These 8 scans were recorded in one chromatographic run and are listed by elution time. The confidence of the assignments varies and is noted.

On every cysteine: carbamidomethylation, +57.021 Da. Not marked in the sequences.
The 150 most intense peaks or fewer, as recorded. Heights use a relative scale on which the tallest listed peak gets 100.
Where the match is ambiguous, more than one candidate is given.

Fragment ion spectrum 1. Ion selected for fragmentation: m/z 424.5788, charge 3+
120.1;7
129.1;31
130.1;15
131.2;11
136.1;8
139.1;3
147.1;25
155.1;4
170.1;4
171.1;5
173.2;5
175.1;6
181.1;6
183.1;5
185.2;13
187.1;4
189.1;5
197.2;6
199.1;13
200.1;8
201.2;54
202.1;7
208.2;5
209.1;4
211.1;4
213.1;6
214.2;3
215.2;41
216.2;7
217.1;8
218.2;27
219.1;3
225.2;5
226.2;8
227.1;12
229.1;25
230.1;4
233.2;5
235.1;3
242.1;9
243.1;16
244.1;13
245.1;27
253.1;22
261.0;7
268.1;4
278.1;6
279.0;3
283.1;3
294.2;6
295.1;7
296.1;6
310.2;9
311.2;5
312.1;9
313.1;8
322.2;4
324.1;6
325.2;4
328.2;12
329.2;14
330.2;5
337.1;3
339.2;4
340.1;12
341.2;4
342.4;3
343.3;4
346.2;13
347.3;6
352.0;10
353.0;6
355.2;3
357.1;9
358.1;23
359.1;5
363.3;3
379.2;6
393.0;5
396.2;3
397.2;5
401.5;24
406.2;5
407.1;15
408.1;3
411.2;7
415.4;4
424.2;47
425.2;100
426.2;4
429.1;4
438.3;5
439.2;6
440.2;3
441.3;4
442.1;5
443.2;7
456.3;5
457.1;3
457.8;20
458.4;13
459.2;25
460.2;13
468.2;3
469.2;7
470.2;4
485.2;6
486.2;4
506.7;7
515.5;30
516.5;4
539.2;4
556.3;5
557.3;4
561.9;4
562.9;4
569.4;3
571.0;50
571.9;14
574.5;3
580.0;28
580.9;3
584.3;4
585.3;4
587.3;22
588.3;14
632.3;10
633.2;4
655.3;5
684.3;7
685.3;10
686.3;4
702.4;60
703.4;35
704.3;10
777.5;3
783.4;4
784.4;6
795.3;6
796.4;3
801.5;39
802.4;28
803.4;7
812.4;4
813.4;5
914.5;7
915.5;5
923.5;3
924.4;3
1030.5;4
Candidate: LQ(deam)DLVDKLQAK
Assignment confidence: 90%
Fragment ions: y6 702.4, y2-NH3 201.2, a2 215.2, y7 801.5, y6 13C 703.4, y1-H2O 129.1, y9++ 515.5, y10++ 580.0, y2 218.2, y1 147.1, y4 459.2, y7++ 401.5, b3 358.1, y5 587.3, y8++ 457.8, b2 243.1, y3-NH3 329.2, y3 346.2, b3-H2O 340.1, y3-H2O 328.2, b6 685.3, y6++ 352.0, y8 914.5, a4 443.2, y5++ 294.2, y8 13C 915.5, b7 813.4, b3 13C 359.1, b6 13C 686.3, y4-H2O 441.3

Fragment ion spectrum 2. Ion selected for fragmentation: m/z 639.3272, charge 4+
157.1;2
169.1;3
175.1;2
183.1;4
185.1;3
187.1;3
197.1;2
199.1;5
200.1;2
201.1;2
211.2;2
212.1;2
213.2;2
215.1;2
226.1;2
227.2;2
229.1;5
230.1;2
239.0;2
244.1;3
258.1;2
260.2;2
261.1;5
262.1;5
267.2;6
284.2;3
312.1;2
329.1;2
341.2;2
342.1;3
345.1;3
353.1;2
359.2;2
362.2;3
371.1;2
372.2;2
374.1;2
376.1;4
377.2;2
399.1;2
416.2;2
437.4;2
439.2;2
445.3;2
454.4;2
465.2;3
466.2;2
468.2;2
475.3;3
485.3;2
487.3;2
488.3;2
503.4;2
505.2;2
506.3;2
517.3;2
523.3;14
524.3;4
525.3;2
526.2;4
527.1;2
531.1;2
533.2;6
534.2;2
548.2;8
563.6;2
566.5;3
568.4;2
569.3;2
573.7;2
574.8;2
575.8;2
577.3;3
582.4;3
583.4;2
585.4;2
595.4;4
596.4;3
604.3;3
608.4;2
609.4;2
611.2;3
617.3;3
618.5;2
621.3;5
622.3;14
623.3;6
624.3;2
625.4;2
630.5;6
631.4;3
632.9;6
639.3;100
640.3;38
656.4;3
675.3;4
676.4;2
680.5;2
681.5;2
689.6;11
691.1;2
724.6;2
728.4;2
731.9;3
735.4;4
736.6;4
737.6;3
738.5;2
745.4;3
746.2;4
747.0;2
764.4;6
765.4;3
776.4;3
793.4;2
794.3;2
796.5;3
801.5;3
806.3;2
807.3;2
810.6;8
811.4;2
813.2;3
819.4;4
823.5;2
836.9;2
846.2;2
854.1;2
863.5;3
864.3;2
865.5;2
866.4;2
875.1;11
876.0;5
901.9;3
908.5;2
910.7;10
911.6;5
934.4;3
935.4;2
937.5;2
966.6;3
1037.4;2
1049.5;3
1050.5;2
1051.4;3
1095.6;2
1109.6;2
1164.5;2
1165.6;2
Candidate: NNIDKLEGDHQLIQ(deam)EALVFDNK
Assignment confidence: 60%
Close rivals: NNIDKLEGDHQ(deam)LIQEALVFDNK, 20%; NN(deam)IDKLEGDHQLIQEALVFDNK, 5%
Same sequence; the site is what is uncertain.
Fragment ions for the first candidate: y5 622.3, y4 523.3, b15++ 875.1, b12++ 689.6, b16++ 910.7, b14++ 810.6, y5 13C 623.3, b11++ 632.9, y4++ 262.1, y2 261.1, b2 229.1, b13++ 746.2, y6 735.4, y3 376.1, y4 13C 524.3, y18++ 1049.5, b3 342.1, y7 806.3, a2 201.1, b5 585.4

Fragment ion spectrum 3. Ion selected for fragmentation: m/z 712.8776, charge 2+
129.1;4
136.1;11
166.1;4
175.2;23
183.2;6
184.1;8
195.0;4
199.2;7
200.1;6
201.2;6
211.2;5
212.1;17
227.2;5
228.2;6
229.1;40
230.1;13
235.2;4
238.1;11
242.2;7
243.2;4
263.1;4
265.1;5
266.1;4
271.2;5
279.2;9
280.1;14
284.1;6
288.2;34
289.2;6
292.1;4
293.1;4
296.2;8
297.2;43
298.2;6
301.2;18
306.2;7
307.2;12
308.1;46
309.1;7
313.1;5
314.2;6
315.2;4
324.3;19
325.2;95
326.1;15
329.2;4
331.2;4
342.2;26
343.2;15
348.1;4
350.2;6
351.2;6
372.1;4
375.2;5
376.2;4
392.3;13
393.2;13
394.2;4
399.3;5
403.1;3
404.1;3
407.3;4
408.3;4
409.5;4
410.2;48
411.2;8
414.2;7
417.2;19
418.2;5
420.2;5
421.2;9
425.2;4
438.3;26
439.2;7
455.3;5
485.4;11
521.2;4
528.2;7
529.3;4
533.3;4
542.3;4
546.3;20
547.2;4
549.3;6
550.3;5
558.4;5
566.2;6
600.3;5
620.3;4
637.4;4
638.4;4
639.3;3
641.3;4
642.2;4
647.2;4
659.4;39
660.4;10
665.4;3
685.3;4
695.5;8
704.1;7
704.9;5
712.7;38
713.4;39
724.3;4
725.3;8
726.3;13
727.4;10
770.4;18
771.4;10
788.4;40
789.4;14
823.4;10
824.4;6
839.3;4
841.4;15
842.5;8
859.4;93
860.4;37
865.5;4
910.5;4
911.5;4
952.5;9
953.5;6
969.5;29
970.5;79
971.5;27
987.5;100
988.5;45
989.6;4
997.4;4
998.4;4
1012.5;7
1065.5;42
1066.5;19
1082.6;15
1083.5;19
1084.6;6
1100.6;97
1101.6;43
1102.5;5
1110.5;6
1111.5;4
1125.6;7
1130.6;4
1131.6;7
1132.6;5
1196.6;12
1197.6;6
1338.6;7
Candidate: unassigned

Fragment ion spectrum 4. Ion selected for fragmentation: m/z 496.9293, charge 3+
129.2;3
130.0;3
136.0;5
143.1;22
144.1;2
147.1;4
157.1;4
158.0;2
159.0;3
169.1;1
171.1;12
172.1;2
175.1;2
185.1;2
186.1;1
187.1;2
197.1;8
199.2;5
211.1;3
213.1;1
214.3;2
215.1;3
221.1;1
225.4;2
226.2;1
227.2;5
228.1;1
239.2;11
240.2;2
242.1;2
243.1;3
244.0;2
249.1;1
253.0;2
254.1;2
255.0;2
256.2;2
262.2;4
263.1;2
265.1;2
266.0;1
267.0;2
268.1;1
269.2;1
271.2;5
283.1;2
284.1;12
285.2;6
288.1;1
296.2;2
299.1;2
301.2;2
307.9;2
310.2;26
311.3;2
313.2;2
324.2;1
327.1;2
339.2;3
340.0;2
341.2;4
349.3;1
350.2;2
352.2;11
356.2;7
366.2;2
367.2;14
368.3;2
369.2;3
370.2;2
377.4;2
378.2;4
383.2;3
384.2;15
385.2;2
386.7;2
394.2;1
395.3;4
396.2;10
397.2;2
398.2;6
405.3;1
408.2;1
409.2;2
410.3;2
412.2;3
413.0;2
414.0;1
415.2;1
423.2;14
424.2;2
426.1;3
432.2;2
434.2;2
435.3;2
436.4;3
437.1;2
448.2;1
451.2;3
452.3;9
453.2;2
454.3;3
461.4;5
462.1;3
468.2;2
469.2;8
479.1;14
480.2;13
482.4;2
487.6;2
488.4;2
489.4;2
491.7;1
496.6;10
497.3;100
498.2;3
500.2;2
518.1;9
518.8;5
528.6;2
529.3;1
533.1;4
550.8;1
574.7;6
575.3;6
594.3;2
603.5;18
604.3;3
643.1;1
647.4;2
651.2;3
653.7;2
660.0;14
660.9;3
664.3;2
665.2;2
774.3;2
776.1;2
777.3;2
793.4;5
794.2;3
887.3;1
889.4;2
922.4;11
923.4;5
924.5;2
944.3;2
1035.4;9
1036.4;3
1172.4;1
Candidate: GLLGLLEEMRDDK
Assignment confidence: 99%
Fragment ions: a2 143.1, y10++ 603.5, b9++ 479.1, y11++ 660.0, b2 171.1, b3 or b6++ 284.1, y7 922.4, y8++ 518.1, y8 1035.4, y9++ 574.7, y7 13C 923.4, y6 793.4, y2 262.2, b4 341.2, y4 533.1, y1 147.1, y6 13C 794.2, y8 13C 1036.4, b5-H2O 436.4, b5 454.3, y5 664.3

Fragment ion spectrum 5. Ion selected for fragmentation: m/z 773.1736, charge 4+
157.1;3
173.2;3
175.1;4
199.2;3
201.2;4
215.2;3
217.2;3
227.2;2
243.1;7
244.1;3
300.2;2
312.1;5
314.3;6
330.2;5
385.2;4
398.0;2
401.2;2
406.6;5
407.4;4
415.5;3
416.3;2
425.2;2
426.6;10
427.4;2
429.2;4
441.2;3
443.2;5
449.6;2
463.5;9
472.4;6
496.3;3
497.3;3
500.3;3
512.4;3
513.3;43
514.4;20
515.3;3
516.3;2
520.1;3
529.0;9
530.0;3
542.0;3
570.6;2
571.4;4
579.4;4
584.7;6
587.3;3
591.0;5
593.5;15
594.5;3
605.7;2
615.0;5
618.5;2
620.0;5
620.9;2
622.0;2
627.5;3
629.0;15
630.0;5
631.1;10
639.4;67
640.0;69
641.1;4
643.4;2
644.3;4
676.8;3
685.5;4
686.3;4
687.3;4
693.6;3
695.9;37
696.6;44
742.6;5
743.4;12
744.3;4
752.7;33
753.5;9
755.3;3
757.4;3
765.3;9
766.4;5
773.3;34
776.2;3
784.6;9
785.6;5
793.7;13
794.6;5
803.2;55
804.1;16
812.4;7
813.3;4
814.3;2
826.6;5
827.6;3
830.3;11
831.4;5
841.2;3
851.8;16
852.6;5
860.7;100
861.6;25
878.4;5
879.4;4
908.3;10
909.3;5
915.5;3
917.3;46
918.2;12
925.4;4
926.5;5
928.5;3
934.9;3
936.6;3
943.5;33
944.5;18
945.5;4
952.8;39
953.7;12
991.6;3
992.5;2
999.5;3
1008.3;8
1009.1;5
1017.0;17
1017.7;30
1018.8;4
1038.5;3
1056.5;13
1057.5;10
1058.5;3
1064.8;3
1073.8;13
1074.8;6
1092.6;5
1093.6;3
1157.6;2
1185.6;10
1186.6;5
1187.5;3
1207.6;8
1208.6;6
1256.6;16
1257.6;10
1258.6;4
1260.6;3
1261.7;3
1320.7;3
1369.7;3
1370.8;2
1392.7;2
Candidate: KEGNASGVSLLEALDTILPPTRPTDKPLR at M+1
Assignment confidence: 80%
Fragment ions: y15++ 860.7, y11++ 639.4, y14++ 803.2, y16++ 917.3, y4 513.3, y17++ 952.8, y12++ 695.9, y13++ 752.7, b10 943.5, y4 13C 514.4, b10 13C 944.5, y18++ 1017.0, b13 1256.6, b12++ 593.5, b13++ 629.0, y19++ 1073.8, b11 1056.5, b16++ 793.7, b8 743.4, b9 830.3, y16-H2O++ 908.3, b11 13C 1057.5, b13 13C 1257.6, b12 1185.6, b11++ 529.0, b16-H2O++ 784.6, b9 13C 831.4, b12 13C 1186.6, y7 826.6, b8 13C 744.3, y1 175.1, y3 385.2, b4 429.2, b7 644.3, b5 500.3, b14 1369.7, b6 587.3, b14 13C 1370.8

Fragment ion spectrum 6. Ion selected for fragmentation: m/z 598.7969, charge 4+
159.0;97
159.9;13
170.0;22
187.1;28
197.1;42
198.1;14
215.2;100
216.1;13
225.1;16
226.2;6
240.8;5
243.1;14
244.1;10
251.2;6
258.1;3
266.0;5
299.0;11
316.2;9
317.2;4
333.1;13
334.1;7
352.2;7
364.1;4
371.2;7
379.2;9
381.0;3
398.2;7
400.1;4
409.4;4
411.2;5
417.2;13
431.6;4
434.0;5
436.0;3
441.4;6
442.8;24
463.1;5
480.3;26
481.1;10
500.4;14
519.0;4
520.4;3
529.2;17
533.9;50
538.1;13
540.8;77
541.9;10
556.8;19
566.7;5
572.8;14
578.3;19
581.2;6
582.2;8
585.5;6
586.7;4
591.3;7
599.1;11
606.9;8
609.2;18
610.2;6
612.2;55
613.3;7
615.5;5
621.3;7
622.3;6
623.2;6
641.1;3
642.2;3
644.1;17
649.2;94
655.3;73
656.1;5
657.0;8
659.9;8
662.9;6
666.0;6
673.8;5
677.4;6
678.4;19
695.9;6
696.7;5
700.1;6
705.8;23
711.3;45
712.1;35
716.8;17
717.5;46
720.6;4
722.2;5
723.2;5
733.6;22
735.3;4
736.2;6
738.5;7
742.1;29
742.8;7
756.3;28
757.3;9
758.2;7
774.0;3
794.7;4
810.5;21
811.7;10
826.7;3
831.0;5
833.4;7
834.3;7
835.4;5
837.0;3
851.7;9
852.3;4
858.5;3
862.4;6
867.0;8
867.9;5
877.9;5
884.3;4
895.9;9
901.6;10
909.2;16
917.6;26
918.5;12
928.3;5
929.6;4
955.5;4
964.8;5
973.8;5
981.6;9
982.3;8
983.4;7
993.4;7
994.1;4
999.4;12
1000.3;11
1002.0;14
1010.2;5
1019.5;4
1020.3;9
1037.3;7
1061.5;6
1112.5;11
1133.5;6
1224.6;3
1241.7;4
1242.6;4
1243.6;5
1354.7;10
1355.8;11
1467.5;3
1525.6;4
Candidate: ELWETLHQ(deam)LEIDKFEFGEK
Assignment confidence: 35%
Close rivals: ELWETLHQLEIDKFEFGEK at M+1, 35%
Deamidation and a 13C precursor both add about 1 Da.
Fragment ions for the first candidate: a2 215.2, immonium W 159.0, y16+++ 655.3, y15+++ or y10-H2O++ 612.2, y17+++ 717.5, y12++ 742.1, y6 756.3, y4 480.3, y7++ 442.8, y9++ 556.8, y5 609.2, b2-H2O 225.1, b7 or y15-H2O++ 909.2, y8++ 500.4, b2 243.1, y3 333.1, y8 999.4, y9 1112.5, y11 13C 1355.8, y11 1354.7, y4 13C 481.1, b8-H2O 1020.3, y6 13C 757.3, y3-NH3 316.2, y16++ or y8-NH3 982.3, y5-H2O 591.3, y10++ 621.3, y5 13C 610.2, b3-H2O 411.2, y7 884.3, y10 1241.7, y2-H2O 258.1

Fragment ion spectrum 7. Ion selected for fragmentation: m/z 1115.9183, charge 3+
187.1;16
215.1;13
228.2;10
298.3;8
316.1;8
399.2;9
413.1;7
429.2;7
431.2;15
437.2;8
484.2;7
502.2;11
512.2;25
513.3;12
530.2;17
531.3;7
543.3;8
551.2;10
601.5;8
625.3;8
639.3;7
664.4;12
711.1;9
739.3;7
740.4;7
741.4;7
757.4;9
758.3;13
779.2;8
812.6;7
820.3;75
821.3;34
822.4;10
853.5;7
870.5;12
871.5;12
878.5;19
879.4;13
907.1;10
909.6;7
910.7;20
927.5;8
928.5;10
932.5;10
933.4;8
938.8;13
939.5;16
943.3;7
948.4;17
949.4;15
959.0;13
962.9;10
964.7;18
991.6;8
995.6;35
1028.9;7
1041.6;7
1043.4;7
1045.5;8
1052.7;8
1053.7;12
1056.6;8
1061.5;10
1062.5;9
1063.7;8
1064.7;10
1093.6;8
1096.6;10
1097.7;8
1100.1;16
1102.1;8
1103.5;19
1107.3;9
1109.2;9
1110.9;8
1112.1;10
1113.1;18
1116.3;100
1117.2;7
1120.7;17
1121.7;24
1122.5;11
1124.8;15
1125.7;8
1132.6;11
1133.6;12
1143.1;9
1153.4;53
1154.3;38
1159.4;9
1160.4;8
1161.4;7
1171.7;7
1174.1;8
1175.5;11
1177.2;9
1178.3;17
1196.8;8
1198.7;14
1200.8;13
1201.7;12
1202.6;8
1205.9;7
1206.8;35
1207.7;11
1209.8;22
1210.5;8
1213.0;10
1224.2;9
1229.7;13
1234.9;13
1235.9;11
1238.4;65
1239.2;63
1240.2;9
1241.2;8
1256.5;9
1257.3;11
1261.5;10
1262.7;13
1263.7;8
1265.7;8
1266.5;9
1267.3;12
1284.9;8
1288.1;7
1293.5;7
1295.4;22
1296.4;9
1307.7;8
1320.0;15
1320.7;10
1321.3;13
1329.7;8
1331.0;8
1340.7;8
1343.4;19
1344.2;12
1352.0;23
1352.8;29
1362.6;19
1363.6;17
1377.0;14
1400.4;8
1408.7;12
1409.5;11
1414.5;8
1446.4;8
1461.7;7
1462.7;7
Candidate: TITDVIN(deam)IGIGGSDLGPLM(ox)VTEALKPYSSGGPR
Assignment confidence: 65%
Fragment ions: y8 820.3, y25++ 1238.4, y23++ 1153.4, y8 13C 821.3, b5-H2O 512.2, y27++ 1352.0, y24++ 1209.8, y13 1362.6, y13 13C 1363.6, b5 530.2, y9 948.4, a2 187.1, b4 431.2, y22++ 1124.8, b2 215.1, y18++ 938.8, b7 758.3, b8 871.5, y11 1132.6, y10 1061.5, b9 928.5, y12 1261.5, b23++ 1143.1, y20++ 1052.7, b3 316.1, b19++ 943.3, y14 1461.7, b10 1041.6, y14 13C 1462.7

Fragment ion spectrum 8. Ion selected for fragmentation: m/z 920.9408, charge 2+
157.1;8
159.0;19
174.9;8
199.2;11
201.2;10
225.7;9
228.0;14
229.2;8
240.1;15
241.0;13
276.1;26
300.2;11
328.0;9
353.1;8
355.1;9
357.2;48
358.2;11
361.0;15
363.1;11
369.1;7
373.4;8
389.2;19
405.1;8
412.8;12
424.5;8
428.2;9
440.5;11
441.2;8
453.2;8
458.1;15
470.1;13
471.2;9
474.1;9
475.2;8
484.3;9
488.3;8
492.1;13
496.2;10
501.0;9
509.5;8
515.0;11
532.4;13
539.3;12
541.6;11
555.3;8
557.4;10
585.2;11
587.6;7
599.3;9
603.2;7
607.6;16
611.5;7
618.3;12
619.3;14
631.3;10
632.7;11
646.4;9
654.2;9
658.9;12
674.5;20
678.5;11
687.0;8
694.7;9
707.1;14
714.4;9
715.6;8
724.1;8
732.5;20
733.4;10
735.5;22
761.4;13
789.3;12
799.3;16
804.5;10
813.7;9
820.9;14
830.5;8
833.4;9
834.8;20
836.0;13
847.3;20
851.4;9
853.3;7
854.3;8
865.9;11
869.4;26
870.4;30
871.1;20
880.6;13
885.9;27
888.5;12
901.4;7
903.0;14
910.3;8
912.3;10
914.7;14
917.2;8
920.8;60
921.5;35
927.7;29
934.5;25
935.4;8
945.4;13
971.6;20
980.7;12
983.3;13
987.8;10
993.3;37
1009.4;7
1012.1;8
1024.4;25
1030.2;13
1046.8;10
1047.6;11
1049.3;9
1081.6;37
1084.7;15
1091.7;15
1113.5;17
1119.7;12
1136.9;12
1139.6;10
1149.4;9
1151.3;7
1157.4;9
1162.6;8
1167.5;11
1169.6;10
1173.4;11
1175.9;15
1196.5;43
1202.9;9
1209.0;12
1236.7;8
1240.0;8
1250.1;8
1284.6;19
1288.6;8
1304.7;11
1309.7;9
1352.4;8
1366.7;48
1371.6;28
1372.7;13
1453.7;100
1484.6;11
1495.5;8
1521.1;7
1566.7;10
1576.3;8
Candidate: (fo)-AQELSDWIHQLESEK
Assignment confidence: 90%
Fragment ions: b3 357.2, y7 870.4, y11 1371.6, y2 276.1, immonium W 159.0, y10 1284.6, b2 228.0, y11 13C 1372.7, b4 470.1, y4 492.1, b5-H2O 539.3, b3 13C 358.2, y3 363.1, y12 1484.6, y9 1169.6, b5 557.4, b6-H2O 654.2, b4-NH3 453.2, b10 1236.7, y7-NH3 853.3

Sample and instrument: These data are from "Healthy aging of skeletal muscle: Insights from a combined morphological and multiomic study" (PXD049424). Sample organism: Homo sapiens. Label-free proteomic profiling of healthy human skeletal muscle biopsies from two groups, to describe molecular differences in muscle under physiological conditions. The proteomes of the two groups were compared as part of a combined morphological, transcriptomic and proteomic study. Sample details: material: skeletal muscle biopsy; clinical group: healthy (no neuromuscular disorder); extract: whole tissue protein lysate, tryptic digest. Peptides were generated by digestion with trypsin. Instrument: Orbitrap Fusion Lumos (fragmentation by HCD). Fragment masses are of low resolution, good to about 0.5 m/z.